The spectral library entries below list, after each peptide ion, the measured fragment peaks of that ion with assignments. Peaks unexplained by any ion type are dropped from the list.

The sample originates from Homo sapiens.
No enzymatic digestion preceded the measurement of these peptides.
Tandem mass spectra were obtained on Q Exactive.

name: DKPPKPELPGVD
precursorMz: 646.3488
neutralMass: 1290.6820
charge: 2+
Mz: [102.055, 134.045, 226.119, 227.103, 233.113, 244.130, 254.150, 323.208, 340.187, 387.187, 500.273, 549.305, 565.337, 593.332, 662.388, 726.369, 905.510, 951.516, 1048.569, 1059.585]
y: [7, 7, 42, 44, 11, 16, 28, 40, 42, 60, 5, 9, 9, 7, 56, 16, 31, 22, 100, 20]
label: ["imm E", "y1", "b2-H2O", "b2-NH3", "y2", "b2", "int PGV", "int KPP", "int PEL", "y4", "y5", "b5-NH3", "int PKPEL", "int PELPGV", "int PPKPEL", "y7", "b8", "y9", "y10", "b10"]
Assignment confidence: 0.99

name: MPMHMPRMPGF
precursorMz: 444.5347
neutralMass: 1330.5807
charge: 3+
Mz: [104.053, 110.072, 120.081, 166.086, 201.106, 229.100, 241.112, 254.161, 269.107, 320.160, 360.141, 366.159, 385.201, 400.147, 451.200, 469.205, 497.200, 516.243, 539.276, 607.301, 687.325, 704.354, 750.352, 835.395, 881.399, 972.455, 1103.495, 1200.545]
y: [50, 37, 32, 11, 10, 4, 6, 6, 22, 7, 2, 17, 5, 4, 2, 6, 7, 2, 8, 4, 3, 100, 7, 49, 6, 38, 7, 3]
label: ["imm M", "imm H", "imm F", "y1", "a2", "b2", "int MH-CO", "int PR", "int MH", "y3", "b3", "int PMH", "int MPR", "int MHM", "y4", "a4", "b4", "int MPRM", "int PRMPG", "y5", "y6-NH3", "y6", "int PMHMPR", "y7", "b7", "y8", "y9", "y10"]
Assignment confidence: 0.99